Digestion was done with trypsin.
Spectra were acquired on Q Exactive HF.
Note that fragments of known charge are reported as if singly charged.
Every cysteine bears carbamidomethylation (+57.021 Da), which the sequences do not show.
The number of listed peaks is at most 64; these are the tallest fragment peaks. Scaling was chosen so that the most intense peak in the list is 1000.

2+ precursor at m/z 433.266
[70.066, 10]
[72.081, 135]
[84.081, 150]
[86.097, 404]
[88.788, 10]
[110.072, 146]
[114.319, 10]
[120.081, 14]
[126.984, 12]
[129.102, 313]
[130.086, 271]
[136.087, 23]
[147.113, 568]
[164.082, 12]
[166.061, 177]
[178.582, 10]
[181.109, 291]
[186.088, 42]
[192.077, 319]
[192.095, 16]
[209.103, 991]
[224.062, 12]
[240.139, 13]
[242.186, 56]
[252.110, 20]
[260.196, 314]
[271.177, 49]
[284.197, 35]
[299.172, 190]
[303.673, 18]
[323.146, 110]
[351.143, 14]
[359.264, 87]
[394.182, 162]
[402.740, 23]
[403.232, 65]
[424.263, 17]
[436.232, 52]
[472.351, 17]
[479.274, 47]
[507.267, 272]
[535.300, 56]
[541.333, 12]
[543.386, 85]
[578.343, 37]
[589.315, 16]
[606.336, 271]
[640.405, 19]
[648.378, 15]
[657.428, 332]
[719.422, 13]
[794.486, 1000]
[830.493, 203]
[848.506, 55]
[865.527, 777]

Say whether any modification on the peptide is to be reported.
No reportable modification.

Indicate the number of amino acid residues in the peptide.
A total of 8 residues.

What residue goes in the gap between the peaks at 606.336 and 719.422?
A residue mass of 113.084, that of leucine or isoleucine (L/I), matches the observed gap of 113.086.

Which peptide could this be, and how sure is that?
AHNALVLK (prob. 99%)

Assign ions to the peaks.
72.081 → imm V
84.081 → imm K-NH3
86.097 → imm L/I
110.072 → imm H
129.102 → y1-H2O
130.086 → y1-NH3
147.113 → y1
181.109 → a2
186.088 → NA internal
209.103 → b2
242.186 → y2-H2O
252.110 → HN internal
260.196 → y2
284.197 → ALV internal
299.172 → NAL internal
303.673 → b6 2+
323.146 → b3
359.264 → y3
394.182 → b4
424.263 → p-H2O 2+
436.232 → HNAL internal
472.351 → y4
479.274 → a5
507.267 → b5
543.386 → y5
578.343 → a6
589.315 → b6-NH3
606.336 → b6
640.405 → y6-NH3
657.428 → y6
719.422 → b7
794.486 → y7
865.527 → p

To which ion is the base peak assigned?
That's y7 at m/z 794.486, in other words the last 7 residues (HNALVLK), charge 1+.

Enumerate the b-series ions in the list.
b2, b3, b4, b5, b6 and b7.